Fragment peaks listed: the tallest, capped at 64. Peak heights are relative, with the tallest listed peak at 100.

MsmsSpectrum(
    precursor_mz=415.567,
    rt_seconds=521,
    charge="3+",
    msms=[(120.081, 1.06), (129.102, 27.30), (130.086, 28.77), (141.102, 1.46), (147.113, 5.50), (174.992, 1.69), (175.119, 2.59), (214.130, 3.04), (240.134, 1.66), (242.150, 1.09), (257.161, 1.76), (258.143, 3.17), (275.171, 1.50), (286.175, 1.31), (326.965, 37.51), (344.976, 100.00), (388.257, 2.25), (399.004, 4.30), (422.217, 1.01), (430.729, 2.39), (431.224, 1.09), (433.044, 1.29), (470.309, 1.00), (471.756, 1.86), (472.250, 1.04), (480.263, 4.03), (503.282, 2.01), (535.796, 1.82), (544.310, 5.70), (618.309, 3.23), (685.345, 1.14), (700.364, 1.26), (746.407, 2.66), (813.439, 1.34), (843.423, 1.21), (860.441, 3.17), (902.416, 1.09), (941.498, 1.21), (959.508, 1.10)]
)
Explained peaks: 147.113 = y1 +K; 275.171 = y2 +Q; 388.257 = y3 +I; 503.282 = y4 +D; 618.309 = y5 +D; 746.407 = y6 +K; 860.441 = y7 +N; 430.729 = y7++; 959.508 = y8 +V; 480.263 = y8++; 286.175 = b2 +VK[Carboxymethyl]; 129.102 = y1-H2O; 130.086 = y1-NH3; 257.161 = y2-H2O; 258.143 = y2-NH3; 843.423 = y7-NH3; 422.217 = y7-NH3++; 941.498 = y8-H2O; 471.756 = y8-NH3++
Putative peptide: VK[Carboxymethyl]VNKDDIQK - 50% / [Carboxymethyl]-VKVNKDDIQK - 5%
Positional isomers that this scan does not fully resolve.
Measured neutral mass: 1243.679 Da

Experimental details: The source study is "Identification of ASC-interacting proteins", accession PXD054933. Taxon: Mus musculus. Experimental condition: material: bone marrow-derived macrophages; genotype: wild type; treatment: LPS plus ATP; dose: LPS 500 ng/mL, ATP 5 mM; extract: anti-ASC immunoprecipitation. Peptides were generated by digestion with trypsin. Instrument: Q Exactive HF; fragmentation: HCD.